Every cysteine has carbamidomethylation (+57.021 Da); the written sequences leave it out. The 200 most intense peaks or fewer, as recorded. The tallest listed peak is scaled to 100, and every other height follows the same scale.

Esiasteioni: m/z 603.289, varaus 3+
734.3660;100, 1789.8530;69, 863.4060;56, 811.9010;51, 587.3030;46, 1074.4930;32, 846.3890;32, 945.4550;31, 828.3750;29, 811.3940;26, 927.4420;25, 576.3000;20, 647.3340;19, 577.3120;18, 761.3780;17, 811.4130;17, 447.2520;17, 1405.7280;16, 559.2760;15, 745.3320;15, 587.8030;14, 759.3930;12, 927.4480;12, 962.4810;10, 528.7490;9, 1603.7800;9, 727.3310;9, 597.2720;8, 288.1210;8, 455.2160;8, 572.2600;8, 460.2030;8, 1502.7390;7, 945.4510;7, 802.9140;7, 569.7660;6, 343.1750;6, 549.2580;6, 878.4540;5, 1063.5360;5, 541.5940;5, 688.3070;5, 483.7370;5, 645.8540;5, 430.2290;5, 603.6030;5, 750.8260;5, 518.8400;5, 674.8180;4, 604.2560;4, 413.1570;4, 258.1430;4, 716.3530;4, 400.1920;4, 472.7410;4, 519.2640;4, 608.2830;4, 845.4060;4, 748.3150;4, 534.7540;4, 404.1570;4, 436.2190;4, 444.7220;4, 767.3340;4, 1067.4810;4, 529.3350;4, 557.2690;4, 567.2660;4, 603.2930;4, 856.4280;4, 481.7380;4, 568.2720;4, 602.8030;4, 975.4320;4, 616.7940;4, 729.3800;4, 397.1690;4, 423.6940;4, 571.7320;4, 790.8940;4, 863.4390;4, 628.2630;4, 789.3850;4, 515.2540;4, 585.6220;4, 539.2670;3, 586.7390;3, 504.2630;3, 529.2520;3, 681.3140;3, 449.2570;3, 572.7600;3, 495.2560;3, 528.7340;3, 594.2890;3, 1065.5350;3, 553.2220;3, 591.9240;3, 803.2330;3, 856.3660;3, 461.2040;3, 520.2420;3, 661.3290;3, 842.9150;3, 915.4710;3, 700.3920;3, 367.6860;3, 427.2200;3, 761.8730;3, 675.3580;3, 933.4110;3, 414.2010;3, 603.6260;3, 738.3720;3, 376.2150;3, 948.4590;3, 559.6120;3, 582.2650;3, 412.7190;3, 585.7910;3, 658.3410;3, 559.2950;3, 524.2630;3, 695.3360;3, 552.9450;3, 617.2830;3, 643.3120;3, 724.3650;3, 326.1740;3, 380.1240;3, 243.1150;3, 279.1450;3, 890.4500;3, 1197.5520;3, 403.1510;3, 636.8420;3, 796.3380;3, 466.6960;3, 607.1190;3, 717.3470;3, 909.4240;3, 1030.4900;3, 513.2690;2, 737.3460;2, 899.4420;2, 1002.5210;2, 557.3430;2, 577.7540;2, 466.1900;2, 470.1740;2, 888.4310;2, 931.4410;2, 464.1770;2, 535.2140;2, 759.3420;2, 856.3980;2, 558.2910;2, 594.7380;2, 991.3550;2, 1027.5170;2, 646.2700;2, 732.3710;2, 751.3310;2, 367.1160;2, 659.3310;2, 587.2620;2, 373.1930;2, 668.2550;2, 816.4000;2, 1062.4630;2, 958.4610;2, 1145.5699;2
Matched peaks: [(376.2150, "y3"), (447.2520, "y4"), (576.3000, "y5"), (647.3340, "y6"), (734.3660, "y7"), (367.6860, "y7^2+"), (863.4060, "y8"), (962.4810, "y9"), (481.7380, "y9^2+"), (1063.5360, "y10"), (645.8540, "y12^2+"), (1405.7280, "y13"), (811.3940, "y15^2+"), (288.1210, "b3"), (403.1510, "b4"), (646.2700, "b6"), (745.3320, "b7"), (846.3890, "b8"), (423.6940, "b8^2+"), (945.4510, "b9"), (1074.4930, "b10"), (616.7940, "b12^2+"), (681.3140, "b13^2+"), (767.3340, "b15^2+"), (258.1430, "y2-NH3"), (430.2290, "y4-NH3"), (558.2910, "y5-H2O"), (559.2760, "y5-NH3"), (716.3530, "y7-H2O"), (717.3470, "y7-NH3"), (845.4060, "y8-H2O"), (472.7410, "y9-H2O^2+"), (1145.5699, "y11-NH3"), (636.8420, "y12-H2O^2+"), (1502.7390, "y14-H2O"), (1603.7800, "y15-H2O"), (628.2630, "b6-H2O"), (727.3310, "b7-H2O"), (828.3750, "b8-H2O"), (927.4420, "b9-H2O"), (528.7490, "b10-H2O^2+"), (572.2600, "b11-H2O^2+"), (608.2830, "b12-NH3^2+"), (603.2930, "precursor^3+"), (460.2030, "TDDK internal"), (461.2040, "TDDK internal 13C"), (529.2520, "b10-H2O^2+ 13C"), (572.7600, "b11-H2O^2+ 13C"), (603.6260, "precursor^3+ 13C"), (811.9010, "y15^2+ 13C")]
Best match: DATDDKVTVESAEATQK [high]
Mods: none
Molecular formula: C73H122N20O33
Intensity explained: 50%
Bond coverage: 14 of 16
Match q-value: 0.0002
Order taken from the database: D1-A2, Q16-K17

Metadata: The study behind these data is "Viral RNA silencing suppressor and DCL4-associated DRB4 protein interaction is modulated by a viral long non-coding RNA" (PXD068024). Sampled organism(s): Nicotiana benthamiana. Experimental condition: material: leaf; treatment: TurboID-EYFP-p14 (bait); extract: streptavidin enrichment of biotinylated proteins; dose: 200 µM biotin; time: 40 h post-infiltration plus 6 h biotin; method: timsTOF Pro 2, DDA. Digestion protease: trypsin.